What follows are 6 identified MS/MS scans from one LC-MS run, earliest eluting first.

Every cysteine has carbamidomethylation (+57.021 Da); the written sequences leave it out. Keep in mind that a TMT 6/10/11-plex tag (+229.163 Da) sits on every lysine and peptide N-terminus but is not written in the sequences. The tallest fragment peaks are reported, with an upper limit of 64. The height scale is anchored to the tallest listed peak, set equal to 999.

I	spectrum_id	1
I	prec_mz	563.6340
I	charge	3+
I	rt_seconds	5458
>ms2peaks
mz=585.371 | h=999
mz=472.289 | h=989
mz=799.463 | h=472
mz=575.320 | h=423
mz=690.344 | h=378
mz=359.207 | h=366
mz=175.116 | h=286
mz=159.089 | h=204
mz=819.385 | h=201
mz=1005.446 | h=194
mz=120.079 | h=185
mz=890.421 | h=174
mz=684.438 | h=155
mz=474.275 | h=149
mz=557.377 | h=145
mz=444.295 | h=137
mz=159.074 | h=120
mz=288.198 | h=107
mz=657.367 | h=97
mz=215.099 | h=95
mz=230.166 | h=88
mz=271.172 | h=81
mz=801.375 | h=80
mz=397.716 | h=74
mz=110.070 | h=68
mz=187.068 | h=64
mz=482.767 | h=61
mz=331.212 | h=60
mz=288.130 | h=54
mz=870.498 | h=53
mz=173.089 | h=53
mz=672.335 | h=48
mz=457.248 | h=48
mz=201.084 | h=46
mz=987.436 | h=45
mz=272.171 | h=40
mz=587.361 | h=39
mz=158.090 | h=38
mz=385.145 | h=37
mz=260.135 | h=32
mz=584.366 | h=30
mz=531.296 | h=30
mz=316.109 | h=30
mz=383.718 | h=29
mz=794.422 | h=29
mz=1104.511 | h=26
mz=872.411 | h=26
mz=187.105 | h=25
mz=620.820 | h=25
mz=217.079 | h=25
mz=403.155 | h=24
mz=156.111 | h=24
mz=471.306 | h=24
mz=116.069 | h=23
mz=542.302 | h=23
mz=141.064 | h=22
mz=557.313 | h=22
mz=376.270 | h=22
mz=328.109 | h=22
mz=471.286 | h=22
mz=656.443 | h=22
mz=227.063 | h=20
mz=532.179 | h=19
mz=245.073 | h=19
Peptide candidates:
- ELIVDAEDTWIR - 0.99
Bond coverage: 11 of 11
Annotated peaks: 175.12 = y1 | 288.20 = y2 | 474.28 = y3 | 575.32 = y4 | 690.34 = y5 | 819.39 = y6 | 890.42 = y7 | 1005.45 = y8 | 1104.51 = y9 | 359.21 = b1 | 472.29 = b2 | 585.37 = b3 | 684.44 = b4 | 799.46 = b5 | 870.50 = b6 | 158.09 = y1-NH3 | 271.17 = y2-NH3 | 457.25 = y3-NH3 | 557.31 = y4-H2O | 672.34 = y5-H2O | 801.38 = y6-H2O | 872.41 = y7-H2O | 987.44 = y8-H2O | 331.21 = a1 | 444.30 = a2 | 557.38 = a3 | 656.44 = a4 | 159.07 = int(DA-CO) | 173.09 = int(AE-CO) | 187.07 = int(DA) | 187.11 = int(VD-CO) | 201.08 = int(AE) | 215.10 = int(VD) | 217.08 = int(DT) | 227.06 = int(ED-H2O) | 245.07 = int(ED) | 260.14 = int(TW-CO) | 288.13 = int(TW) | 316.11 = int(DAE) | 385.15 = int(DTW-H2O) | 403.16 = int(DTW) | 159.09 = immonium W | 230.17 = whole tag

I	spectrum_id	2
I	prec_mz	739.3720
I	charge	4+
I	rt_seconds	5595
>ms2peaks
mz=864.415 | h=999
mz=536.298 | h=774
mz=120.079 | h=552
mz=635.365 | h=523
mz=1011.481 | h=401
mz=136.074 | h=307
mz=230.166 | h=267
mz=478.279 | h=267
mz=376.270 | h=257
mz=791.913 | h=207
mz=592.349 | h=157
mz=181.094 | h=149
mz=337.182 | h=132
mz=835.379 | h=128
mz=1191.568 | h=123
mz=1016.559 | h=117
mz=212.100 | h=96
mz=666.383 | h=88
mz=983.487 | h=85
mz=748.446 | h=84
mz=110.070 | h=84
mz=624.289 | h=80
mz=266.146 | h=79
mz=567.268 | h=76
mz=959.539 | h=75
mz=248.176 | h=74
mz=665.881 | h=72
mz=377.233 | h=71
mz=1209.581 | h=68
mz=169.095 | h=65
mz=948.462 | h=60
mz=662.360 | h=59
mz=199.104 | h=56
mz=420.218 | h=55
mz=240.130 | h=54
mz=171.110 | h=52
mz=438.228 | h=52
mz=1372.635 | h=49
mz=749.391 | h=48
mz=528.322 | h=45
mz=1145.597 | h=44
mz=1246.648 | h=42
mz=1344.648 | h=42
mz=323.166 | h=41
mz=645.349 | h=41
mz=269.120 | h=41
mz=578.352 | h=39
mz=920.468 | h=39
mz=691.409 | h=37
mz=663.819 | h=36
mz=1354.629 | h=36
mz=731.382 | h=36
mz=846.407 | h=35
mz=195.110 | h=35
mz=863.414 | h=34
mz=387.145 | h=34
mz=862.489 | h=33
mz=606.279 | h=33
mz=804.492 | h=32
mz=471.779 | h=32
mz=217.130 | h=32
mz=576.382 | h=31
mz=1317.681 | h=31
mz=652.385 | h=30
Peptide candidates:
- FTPSSDFPTYPPAATEGPNIVCK - 0.99
Bond coverage: 18 of 22
Annotated peaks: 376.27 = y1 | 536.30 = y2 | 635.37 = y3 | 748.45 = y4 | 862.49 = y5 | 959.54 = y6 | 1016.56 = y7 | 1145.60 = y8 | 1246.65 = y9 | 1317.68 = y10 | 791.91 = y13²⁺ | 377.23 = b1 | 478.28 = b2 | 662.36 = b4 | 749.39 = b5 | 864.42 = b6 | 1011.48 = b7 | 1209.58 = b9 | 1372.64 = b10 | 731.38 = b5-H2O | 846.41 = b6-H2O | 1191.57 = b9-H2O | 1354.63 = b10-H2O | 983.49 = a7 | 1344.65 = a10 | 169.10 = int(PA) | 171.11 = int(TP-CO) | 181.09 = int(TP-H2O) | 195.11 = int(PP) | 199.10 = int(TP) | 212.10 = int(PN) | 240.13 = int(PAA) | 266.15 = int(PPA) | 269.12 = int(GPN) | 337.18 = int(PPAA) | 387.15 = int(PSSD) | 438.23 = int(PPAAT) | 567.27 = int(PPAATE) | 120.08 = immonium F | 136.07 = immonium Y | 230.17 = whole tag

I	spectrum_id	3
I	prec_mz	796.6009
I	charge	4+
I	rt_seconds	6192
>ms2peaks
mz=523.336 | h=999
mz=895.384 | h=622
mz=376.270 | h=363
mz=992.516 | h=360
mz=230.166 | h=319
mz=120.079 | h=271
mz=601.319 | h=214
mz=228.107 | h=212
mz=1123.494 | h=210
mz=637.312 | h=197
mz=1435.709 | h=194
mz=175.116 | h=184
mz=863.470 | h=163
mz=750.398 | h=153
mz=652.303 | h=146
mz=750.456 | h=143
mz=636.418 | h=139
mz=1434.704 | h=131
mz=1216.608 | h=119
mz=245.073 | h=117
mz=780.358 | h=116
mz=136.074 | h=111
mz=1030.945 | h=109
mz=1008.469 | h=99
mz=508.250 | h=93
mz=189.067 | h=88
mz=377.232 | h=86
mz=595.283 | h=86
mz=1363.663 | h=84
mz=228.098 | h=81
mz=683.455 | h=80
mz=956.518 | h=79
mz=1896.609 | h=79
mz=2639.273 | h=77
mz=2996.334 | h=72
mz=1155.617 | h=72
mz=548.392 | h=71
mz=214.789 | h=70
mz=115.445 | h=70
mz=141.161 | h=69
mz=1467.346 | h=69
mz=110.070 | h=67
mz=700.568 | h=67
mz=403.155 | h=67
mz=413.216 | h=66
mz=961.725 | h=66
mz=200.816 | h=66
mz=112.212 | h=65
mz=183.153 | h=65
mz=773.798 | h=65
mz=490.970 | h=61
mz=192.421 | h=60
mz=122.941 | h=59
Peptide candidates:
- YDSGQDLDEEGMNMGDFDANNIFK - 0.90
Bond coverage: 11 of 23
Annotated peaks: 376.27 = y1 | 523.34 = y2 | 636.42 = y3 | 750.46 = y4 | 1030.95 = y16²⁺ | 508.25 = b2 | 595.28 = b3 | 652.30 = b4 | 780.36 = b5 | 895.38 = b6 | 1008.47 = b7 | 1123.49 = b8 | 189.07 = int(GM) | 245.07 = int(DE) | 120.08 = immonium F | 136.07 = immonium Y | 230.17 = whole tag
Apparently also in the isolation window: FMELLEPLSER, charge 2, m/z 796.92; its peaks: 175.12 = y1 | 601.32 = y5 | 637.31 = b3 | 750.40 = b4 | 863.47 = b5 | 992.52 = b6 | 1216.61 = y10

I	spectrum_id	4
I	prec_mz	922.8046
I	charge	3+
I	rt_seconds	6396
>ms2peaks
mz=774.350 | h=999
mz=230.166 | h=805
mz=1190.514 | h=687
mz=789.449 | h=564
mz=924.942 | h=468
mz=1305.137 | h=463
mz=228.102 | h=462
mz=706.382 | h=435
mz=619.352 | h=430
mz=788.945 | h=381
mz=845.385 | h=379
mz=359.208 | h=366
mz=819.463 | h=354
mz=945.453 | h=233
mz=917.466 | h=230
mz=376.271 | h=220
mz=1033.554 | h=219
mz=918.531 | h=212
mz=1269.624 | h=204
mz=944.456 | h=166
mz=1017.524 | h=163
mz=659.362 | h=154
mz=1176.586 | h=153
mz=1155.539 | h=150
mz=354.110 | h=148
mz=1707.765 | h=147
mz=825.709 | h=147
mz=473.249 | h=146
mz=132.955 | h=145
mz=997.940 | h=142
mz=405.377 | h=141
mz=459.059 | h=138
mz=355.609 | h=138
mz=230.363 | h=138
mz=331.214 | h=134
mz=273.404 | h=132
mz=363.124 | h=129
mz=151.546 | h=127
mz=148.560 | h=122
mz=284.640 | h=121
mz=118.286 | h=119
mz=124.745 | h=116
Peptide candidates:
- EGGWDAVMDWKDVLSGGEK - 0.99
Bond coverage: 12 of 18
Annotated peaks: 376.27 = y1 | 619.35 = y4 | 706.38 = y5 | 819.46 = y6 | 918.53 = y7 | 1033.55 = y8 | 788.95 = y10²⁺ | 359.21 = b1 | 473.25 = b3 | 774.35 = b5 | 845.39 = b6 | 944.46 = b7 | 1190.51 = b9 | 924.94 = b12²⁺ | 331.21 = a1 | 659.36 = int(DWK) | 230.17 = whole tag | 789.45 = y10²⁺ M+1

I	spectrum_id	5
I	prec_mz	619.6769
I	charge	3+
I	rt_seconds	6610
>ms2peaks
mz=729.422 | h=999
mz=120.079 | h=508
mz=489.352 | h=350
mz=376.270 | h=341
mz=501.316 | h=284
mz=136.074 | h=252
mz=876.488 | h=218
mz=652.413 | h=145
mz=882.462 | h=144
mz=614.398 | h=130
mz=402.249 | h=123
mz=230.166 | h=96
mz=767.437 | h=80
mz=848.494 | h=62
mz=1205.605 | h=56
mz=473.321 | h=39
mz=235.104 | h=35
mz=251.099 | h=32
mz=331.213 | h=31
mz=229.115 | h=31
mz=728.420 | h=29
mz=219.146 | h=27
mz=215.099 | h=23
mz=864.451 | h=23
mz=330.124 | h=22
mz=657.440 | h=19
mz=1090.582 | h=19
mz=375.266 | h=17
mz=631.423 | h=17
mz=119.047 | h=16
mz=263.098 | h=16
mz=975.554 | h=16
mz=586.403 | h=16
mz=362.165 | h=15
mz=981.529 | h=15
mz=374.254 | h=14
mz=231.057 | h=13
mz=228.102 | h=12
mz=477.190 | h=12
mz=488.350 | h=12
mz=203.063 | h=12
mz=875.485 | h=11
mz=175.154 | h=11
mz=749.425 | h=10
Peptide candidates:
- TAVLDFVDDYLK - 0.99
Bond coverage: 11 of 11
Annotated peaks: 376.27 = y1 | 489.35 = y2 | 652.41 = y3 | 767.44 = y4 | 882.46 = y5 | 981.53 = y6 | 331.21 = b1 | 402.25 = b2 | 501.32 = b3 | 614.40 = b4 | 729.42 = b5 | 876.49 = b6 | 975.55 = b7 | 1090.58 = b8 | 1205.61 = b9 | 749.43 = y4-H2O | 864.45 = y5-H2O | 374.25 = a2 | 473.32 = a3 | 586.40 = a4 | 848.49 = a6 | 203.06 = int(DD-CO) | 215.10 = int(VD) | 229.12 = int(LD) | 231.06 = int(DD) | 235.10 = int(DF-CO) | 263.10 = int(DF) | 330.12 = int(VDD) | 362.17 = int(DFV) | 477.19 = int(DFVD) | 120.08 = immonium F | 136.07 = immonium Y | 230.17 = whole tag

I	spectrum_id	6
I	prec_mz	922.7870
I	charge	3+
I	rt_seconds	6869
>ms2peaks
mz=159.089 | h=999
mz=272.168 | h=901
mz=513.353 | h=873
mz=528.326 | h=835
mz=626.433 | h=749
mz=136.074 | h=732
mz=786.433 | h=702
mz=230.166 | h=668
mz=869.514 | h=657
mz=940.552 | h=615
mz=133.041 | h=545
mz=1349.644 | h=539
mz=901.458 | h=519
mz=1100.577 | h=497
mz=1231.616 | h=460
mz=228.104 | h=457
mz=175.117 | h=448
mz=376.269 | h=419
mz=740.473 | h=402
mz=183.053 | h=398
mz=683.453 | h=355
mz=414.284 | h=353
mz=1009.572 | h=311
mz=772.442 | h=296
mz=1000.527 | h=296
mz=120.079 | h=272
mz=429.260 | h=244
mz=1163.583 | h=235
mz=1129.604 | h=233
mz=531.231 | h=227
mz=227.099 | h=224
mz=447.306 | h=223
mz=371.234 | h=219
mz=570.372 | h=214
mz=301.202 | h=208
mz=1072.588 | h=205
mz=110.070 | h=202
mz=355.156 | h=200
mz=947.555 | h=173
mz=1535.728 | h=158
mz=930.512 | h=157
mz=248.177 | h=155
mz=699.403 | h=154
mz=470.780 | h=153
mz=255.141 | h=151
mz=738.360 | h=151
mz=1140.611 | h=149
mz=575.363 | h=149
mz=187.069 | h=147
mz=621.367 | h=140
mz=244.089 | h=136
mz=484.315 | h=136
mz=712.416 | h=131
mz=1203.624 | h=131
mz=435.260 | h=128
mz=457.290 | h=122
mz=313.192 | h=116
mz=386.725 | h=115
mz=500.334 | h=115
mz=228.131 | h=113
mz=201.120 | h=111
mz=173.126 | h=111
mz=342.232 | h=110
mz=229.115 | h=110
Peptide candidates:
- ALVIGGEACMWGEYVDSTNLVPR - 0.99
Bond coverage: 20 of 22
Annotated peaks: 175.12 = y1 | 272.17 = y2 | 371.23 = y3 | 484.32 = y4 | 699.40 = y6 | 786.43 = y7 | 901.46 = y8 | 1000.53 = y9 | 1163.58 = y10 | 1349.64 = y12 | 1535.73 = y13 | 301.20 = b1 | 414.28 = b2 | 513.35 = b3 | 626.43 = b4 | 683.45 = b5 | 740.47 = b6 | 869.51 = b7 | 940.55 = b8 | 1100.58 = b9 | 1231.62 = b10 | 255.14 = y2-NH3 | 1072.59 = a9 | 1203.62 = a10 | 187.07 = int(GE) | 228.13 = int(NL) | 244.09 = int(GGE) | 133.04 = immonium C(cam) | 136.07 = immonium Y | 159.09 = immonium W | 230.17 = whole tag

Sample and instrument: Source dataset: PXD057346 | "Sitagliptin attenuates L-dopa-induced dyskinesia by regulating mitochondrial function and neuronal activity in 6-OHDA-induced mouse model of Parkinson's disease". Taxonomy: Mus musculus. Conditions of this sample: run type: fraction series; material: striatum; mixed conditions: vehicle + L-dopa and sitagliptin + L-dopa; fraction: fraction 07. Protein digestion was performed with trypsin. The spectra come from Orbitrap Exploris 240, and fragmentation was by HCD.